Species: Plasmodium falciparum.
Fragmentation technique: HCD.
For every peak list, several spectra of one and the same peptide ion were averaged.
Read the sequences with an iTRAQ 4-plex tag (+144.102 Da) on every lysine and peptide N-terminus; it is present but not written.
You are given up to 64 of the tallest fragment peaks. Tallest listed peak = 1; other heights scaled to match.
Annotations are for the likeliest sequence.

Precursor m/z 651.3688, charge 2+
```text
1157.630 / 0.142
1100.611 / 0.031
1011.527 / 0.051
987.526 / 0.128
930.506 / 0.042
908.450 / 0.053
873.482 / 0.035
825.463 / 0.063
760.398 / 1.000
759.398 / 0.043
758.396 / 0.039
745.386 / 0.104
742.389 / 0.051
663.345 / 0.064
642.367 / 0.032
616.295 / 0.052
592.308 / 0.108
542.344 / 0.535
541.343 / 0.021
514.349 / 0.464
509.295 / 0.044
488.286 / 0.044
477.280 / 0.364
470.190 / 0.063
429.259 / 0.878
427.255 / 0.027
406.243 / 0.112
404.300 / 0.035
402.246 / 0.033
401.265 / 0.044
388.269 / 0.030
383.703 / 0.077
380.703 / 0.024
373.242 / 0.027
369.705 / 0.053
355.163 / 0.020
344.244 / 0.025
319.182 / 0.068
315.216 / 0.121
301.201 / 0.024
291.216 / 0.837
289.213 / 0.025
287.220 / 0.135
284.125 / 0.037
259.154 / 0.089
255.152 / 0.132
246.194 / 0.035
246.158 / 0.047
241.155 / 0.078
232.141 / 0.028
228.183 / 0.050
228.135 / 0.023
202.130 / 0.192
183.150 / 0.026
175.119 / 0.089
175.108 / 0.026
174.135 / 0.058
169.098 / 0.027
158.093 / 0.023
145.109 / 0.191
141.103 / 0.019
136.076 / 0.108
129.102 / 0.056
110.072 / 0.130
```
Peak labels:
  291.216 y1
  406.243 y2
  477.280 y3
  592.308 y4
  663.345 y5
  760.398 y6
  380.703 y6(2+)
  873.482 y7
  930.506 y8
  987.526 y9
  1100.611 y10
  202.130 b1
  315.216 b2
  429.259 b4
  542.344 b5
  825.463 b8
  1011.527 b10
  742.389 y6-H2O
  174.135 a1
  287.220 a2
  344.244 a3
  401.265 a4
  514.349 a5
  642.367 prec-H2O(2+)
  141.103 int PA-CO
  169.098 int PA
  228.135 int IGG
  284.125 int PAD
  355.163 int PADA
  470.190 int PADAD
  145.109 tag ion
Peptide call: GIGGIPADADK
Chance of being right: 99%
Alternatives: n/a
Mods: only the fixed ones
Elemental formula: C51[13C]6H96N14[15N]2O18
Calculated monoisotopic mass: 1300.7231 Da